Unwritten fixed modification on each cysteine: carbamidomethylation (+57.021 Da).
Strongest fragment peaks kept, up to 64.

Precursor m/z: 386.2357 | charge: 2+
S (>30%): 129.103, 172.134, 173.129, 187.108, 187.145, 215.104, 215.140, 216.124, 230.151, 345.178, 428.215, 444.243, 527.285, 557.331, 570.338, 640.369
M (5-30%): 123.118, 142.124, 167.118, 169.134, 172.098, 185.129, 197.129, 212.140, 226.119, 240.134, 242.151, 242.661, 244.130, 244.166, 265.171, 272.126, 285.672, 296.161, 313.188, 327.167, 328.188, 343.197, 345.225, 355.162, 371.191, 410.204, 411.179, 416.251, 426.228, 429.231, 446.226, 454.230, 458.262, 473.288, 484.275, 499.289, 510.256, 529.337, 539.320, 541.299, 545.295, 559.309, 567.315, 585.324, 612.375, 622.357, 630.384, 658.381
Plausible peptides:
1. LVTDLT[Dehydrated]K (confidence 0.30)
Measured neutral mass: 770.457 Da
Marked peaks:
mz,ion
129.103,y1-18
230.151,y2
640.369,y6-18
559.309,y5
658.381,y6
541.299,y5-18
429.231,b4
458.262,y4
212.140,y2-18

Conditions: The sample was taken from Homo sapiens. The protease used was trypsin. Run on Q Exactive, fragmented with HCD.